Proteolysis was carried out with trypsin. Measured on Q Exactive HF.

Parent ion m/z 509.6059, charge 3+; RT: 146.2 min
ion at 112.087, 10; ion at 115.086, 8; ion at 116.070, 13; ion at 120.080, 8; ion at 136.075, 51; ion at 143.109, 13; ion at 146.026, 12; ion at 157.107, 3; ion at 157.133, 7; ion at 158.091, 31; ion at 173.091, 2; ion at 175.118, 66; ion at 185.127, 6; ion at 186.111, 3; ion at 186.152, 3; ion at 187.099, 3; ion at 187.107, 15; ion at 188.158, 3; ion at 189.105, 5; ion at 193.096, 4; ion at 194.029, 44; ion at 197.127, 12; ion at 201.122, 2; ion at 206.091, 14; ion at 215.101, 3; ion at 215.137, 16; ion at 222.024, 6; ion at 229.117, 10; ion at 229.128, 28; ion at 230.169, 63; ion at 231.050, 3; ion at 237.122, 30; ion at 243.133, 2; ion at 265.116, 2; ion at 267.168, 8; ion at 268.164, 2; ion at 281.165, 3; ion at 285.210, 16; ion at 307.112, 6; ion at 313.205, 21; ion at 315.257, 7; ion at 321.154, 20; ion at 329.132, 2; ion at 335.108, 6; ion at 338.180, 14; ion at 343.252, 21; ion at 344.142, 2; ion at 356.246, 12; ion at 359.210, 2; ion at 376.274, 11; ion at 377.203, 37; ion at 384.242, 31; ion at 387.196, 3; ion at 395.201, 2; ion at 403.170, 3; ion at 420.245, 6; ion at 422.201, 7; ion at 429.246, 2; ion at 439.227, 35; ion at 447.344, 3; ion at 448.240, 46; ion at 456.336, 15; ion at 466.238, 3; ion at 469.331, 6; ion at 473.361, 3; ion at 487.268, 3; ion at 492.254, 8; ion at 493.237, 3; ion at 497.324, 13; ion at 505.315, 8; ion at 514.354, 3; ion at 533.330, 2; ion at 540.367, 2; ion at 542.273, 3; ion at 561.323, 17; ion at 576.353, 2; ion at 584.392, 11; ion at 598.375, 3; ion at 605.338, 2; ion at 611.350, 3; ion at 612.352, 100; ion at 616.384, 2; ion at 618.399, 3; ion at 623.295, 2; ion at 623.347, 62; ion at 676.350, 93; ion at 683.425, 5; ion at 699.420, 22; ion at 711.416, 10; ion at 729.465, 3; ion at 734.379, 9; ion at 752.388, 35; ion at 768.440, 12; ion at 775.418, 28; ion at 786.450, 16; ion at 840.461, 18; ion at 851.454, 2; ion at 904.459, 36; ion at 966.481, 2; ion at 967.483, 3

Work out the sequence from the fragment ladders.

The precursor sits at m/z 509.6059 with charge 3+, so the neutral mass is 1525.796 Da.

y ions, from the C-terminus, starting at water plus a proton (19.018):
y1 175.118: +156.100 = R
y2 338.180: +163.062 = Y
y3 439.227: +101.047 = T
y5 623.347: +184.120 = tentatively A + L/I, order unknown
y6 752.388: +129.041 = E
y7 851.454: +99.066 = V
y8 966.481: +115.027 = D
What is left from the last y ion to MH+: 560.32 = a gap of unknown composition

b ladder (N-terminus first), start = proton (1.007):
b1 377.203: +376.196 = M(+15.99) with the terminal +229.16
b2 448.240: +71.037 = A
b3 561.323: +113.083 = L/I
b4 676.350: +115.027 = D
b5 775.418: +99.068 = V
b6 904.459: +129.041 = E

From these steps alone: [+229.1629]-M[+15.9949]ALDVE[184.120]TYR. I and L are not distinguished.

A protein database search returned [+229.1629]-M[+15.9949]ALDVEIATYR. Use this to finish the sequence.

IA accounts for the 184.120 gap (calc. 184.121).
Calculated mass 1525.801 Da; observed 1525.796 Da.

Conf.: almost certain
Peak identities: 112.09 R-NH3 immonium | 136.08 Y immonium | 157.11 y1-H2O | 157.13 internal-AL-CO | 158.09 y1-NH3 | 173.09 internal-AT | 175.12 y1 | 185.13 internal-AL | 187.11 internal-DV-CO | 201.12 internal-LD-CO | 215.10 internal-DV | 215.14 internal-EI-CO | 229.12 internal-LD | 230.17 cleaved tag | 237.12 internal-TY-CO | 243.13 internal-EI | 265.12 internal-TY | 321.15 y2-NH3 | 338.18 y2 | 344.14 internal-DVE | 377.20 b1 | 384.24 b2-CH4SO | 420.25 a2 | 422.20 y3-NH3 | 439.23 y3 | 448.24 b2 | 492.25 y4-H2O | 493.24 y4-NH3 | 497.32 b3-CH4SO | 533.33 a3 | 561.32 b3 | 605.34 y5-H2O | 612.35 b4-CH4SO | 623.35 y5 | 676.35 b4 | 711.42 b5-CH4SO | 734.38 y6-H2O | 752.39 y6 | 775.42 b5 | 840.46 b6-CH4SO | 851.45 y7 | 904.46 b6 | 966.48 y8